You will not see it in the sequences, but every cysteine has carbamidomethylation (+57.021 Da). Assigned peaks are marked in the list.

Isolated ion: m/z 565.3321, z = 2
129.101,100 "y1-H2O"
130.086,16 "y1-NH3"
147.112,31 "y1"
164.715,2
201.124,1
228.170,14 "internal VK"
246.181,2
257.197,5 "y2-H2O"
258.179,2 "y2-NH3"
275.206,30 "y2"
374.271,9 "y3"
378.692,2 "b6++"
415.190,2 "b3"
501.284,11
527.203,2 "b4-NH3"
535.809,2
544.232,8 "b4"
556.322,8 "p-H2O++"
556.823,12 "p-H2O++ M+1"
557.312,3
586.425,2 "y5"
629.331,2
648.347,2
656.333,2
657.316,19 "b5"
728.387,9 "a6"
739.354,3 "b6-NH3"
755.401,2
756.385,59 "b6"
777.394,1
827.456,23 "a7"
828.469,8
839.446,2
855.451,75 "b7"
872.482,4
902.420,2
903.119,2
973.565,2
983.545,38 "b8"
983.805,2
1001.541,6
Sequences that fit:
1) REEEIVVKK (prob. 0.99)
Precursor error: -0.6 ppm
Share of listed intensity explained: 89%
Bond coverage: 6 of 8
Measured neutral mass: 1128.650 Da
Residues the ladder does not order: R1-E3

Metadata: Sample source (organism): Caenorhabditis elegans. Conditions of this sample: material: embryos; treatment: heat stress (26 °C); extract: GFP-Trap immunoprecipitation. The protease used was trypsin. MS/MS on Orbitrap Exploris 480, fragmentation by HCD.